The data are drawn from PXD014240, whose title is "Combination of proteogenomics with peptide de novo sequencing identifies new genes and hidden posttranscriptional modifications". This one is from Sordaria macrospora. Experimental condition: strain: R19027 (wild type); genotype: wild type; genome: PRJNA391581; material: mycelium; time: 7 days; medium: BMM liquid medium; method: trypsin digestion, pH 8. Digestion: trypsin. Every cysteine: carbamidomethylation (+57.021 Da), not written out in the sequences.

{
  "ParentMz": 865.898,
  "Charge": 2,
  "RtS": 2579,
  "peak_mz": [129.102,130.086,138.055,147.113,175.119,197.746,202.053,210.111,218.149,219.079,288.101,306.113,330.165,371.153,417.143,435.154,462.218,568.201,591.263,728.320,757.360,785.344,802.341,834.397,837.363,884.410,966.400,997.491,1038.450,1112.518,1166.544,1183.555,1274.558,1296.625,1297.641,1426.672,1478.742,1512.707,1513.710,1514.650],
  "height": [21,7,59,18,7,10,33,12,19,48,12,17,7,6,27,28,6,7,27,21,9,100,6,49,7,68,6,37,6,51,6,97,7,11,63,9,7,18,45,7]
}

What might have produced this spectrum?
AM[Oxidation]SEIADIVGHEDEAK (prob. 0.99)

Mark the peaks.
y1-H2O	129.102
y1-NH3	130.086
y1	147.113
y2	218.149
b2	219.079
b3-H2O	288.101
b3	306.113
y3-NH3	330.165
b4-CH4SO	371.153
b4-H2O	417.143
b4	435.154
y4	462.218
y5	591.263
y6	728.320
y7	785.344
y8	884.410
y9	997.491
y10	1112.518
y11	1183.555
y12	1296.625
y14	1512.707

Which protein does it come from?
Glutaminase A (SMACR_02525, A0A8S8ZQD4), residues 590 to 605.

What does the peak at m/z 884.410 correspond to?
m/z 884.410 = y8; the last 8 residues (VGHEDEAK), charge 1+.

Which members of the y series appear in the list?
y1, y2, y4, y5, y6, y7, y8, y9, y10, y11, y12 and y14.